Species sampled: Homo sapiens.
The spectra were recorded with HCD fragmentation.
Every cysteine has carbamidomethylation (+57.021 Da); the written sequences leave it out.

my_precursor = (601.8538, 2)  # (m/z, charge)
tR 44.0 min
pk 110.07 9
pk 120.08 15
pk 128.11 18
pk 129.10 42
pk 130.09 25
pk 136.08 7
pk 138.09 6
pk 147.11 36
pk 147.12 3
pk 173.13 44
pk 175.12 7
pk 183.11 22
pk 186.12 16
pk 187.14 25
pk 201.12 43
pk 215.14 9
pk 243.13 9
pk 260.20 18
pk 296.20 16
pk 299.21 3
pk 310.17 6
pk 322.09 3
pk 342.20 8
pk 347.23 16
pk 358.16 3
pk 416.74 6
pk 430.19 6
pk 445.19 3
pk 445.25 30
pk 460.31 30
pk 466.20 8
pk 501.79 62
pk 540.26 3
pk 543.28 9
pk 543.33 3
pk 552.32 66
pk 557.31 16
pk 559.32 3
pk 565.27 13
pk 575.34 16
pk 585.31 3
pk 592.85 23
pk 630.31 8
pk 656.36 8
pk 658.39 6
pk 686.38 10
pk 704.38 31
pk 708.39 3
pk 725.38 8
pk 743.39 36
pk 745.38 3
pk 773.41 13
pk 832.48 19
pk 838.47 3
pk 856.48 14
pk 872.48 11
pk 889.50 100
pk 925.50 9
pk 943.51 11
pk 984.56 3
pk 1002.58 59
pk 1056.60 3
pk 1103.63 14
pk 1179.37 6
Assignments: y1 +K at 147.11; y2 +I at 260.20; y3 +S at 347.23; y4 +L at 460.31; y5 +D at 575.34; y6 +E at 704.38; y7 +K at 832.48; y7^2+ at 416.74; y8 +G at 889.50; y8^2+ at 445.25; y9 +L at 1002.58; y9^2+ at 501.79; y10 +T at 1103.63; y10^2+ at 552.32; b2 +VT at 201.12; b7 at 743.39; b8 +L at 856.48; b9 +S at 943.51; b10 +I at 1056.60; y1-18 at 129.10; y1-17 at 130.09; y6-18 at 686.38; y8-17 at 872.48; y9-18 at 984.56; b2-18 at 183.11; b3-18 at 296.20; b7-18 at 725.38; b8-18 at 838.47; b9-18 at 925.50; a2 at 173.13; p-18^2+ at 592.85; GK internal at 186.12; TL-28 internal at 187.14; TL internal at 215.14; LGK internal at 299.21; EDL internal at 358.16; GKED internal at 430.19; EDLS internal at 445.19
Peptide call: VTLGKEDLSIK
Conf.: 0.99
Chemical formula: C53H95N13O18
Calculated monoisotopic mass: 1201.6918 Da
Bond coverage: 10 of 10
Precursor neutral mass: 1201.693 Da